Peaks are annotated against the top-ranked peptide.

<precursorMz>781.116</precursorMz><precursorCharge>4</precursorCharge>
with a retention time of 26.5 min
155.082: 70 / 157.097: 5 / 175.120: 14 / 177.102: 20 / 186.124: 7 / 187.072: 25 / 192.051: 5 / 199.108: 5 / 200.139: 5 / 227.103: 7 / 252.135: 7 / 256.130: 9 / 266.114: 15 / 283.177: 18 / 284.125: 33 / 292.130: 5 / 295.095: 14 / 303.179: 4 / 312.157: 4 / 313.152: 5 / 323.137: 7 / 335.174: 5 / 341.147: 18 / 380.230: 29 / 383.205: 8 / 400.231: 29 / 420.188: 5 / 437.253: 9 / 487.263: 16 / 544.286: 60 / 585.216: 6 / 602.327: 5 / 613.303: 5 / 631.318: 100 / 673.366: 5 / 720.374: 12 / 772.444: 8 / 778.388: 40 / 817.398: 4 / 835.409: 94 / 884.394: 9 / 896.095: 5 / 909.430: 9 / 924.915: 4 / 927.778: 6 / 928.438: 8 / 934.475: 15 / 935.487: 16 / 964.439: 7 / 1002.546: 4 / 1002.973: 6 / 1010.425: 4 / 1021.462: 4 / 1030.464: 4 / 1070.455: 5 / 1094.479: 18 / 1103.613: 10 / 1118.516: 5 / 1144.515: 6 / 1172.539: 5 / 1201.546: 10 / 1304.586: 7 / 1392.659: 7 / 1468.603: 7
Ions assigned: 631.318 -> y7, 835.409 -> y9, 155.082 -> b2, 544.286 -> y6, 778.388 -> y8, 284.125 -> b3, 400.231 -> y4, 380.230 -> int PPGK, 187.072 -> int EG, 1094.479 -> b23(2+), 341.147 -> b4, 283.177 -> int PGK, 487.263 -> y5, 934.475 -> y10, 266.114 -> b3-H2O, 175.120 -> y1, 720.374 -> b8, 1201.546 -> y25(2+), 256.130 -> a3, 437.253 -> int PGKPG, 909.430 -> y19(2+), 383.205 -> y4-NH3, 227.103 -> int PE, 1304.586 -> b14, 252.135 -> int GPP, 186.124 -> int GK, 1392.659 -> y15, 323.137 -> b4-H2O, 1144.515 -> y24-NH3(2+), 927.778 -> y29(3+), 585.216 -> int PGEDGE, 1118.516 -> b12, 292.130 -> int GFS, 1172.539 -> b25(2+), 157.097 -> int VG, 420.188 -> b5-H2O, 313.152 -> a4, 613.303 -> y7-H2O, 199.108 -> int PE-CO, 1021.462 -> b22-NH3(2+), 817.398 -> y9-H2O, 303.179 -> y3
Peptide: GPEGPPGKPGEDGEPGRN[Deamidated]GNTGEVGFSGSPGAR
Estimated confidence: more likely than not
Competing matches: GPEGPPGKPGEDGEPGRNGN[Deamidated]TGEVGFSGSPGAR (less likely); GPEGPPGKPGEDGEPGR[Deamidated]NGNTGEVGFSGSPGAR (less likely)
The doubt is over which residue is modified.
From protein: Collagen alpha-2(V) chain (Col5a2, Q3U962)

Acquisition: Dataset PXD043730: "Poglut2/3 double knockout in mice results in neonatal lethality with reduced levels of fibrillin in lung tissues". The sample under study is from Mus musculus. The digest was prepared with trypsin. MS/MS on Q Exactive, fragmentation by HCD.